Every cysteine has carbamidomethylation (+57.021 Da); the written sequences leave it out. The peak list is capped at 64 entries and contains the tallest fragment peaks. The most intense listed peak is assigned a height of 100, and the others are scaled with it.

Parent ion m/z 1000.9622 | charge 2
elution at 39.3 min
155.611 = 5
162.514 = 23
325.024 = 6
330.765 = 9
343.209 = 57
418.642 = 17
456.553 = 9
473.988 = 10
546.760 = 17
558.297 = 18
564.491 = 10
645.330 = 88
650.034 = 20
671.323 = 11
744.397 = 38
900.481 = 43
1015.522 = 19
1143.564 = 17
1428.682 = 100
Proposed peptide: GGGQSWGNNQDGVVSSQPAR (highly likely)
Mods: none; Error: +0.1 ppm; Explained intensity: 73%; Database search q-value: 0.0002; Neutral mass: 1999.910 Da
Marked peaks: y3 343.209; y5 558.297; y6 645.330; y7 744.397; y9 900.481; y10 1015.522; y11 1143.564; y14 1428.682

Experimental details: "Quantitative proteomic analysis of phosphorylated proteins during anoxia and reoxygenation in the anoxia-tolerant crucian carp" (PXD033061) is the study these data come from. Sample: Carassius carassius. The sample: material: brain; extract: phosphopeptides (TiO2 enrichment). The sample was digested using trypsin. Acquisition was done on Q Exactive.